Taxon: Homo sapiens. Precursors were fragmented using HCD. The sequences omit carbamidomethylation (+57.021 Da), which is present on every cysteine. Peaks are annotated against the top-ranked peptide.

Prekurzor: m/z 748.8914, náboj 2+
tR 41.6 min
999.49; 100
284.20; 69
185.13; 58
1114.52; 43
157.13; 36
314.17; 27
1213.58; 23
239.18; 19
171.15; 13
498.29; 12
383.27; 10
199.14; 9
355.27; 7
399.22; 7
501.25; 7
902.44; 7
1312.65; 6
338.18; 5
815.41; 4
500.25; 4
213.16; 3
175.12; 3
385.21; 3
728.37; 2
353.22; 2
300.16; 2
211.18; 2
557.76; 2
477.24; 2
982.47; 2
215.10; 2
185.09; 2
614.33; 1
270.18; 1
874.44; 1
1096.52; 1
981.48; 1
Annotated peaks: {"175.12": "y(1)", "338.18": "y(2)", "501.25": "y(3)", "614.33": "y(4)", "728.37": "y(5)", "815.41": "y(6)", "902.44": "y(7)", "999.49": "y(8)", "500.25": "y(8)^2", "1114.52": "y(9)", "557.76": "y(9)^2", "1213.58": "y(10)", "1312.65": "y(11)", "185.13": "b(2)", "284.20": "b(3)", "383.27": "b(4)", "498.29": "b(5)", "981.48": "y(8)-18", "982.47": "y(8)-17", "1096.52": "y(9)-18", "157.13": "a(2)", "355.27": "a(4)", "171.15": "int VV-28", "185.09": "int PS", "199.14": "int VV", "213.16": "int IV", "215.10": "int VD", "314.17": "int VVD"}
Interpretation: AIVVDPSSNLYYR 99%
Modified residues: none
Calculated monoisotopic mass: 1495.7671 Da
Mass error: +0.8 ppm
Protein: Cyclic nucleotide-gated channel alpha-3 (CNGA3, Q16281)
Species: Homo sapiens
Measured neutral mass: 1495.768 Da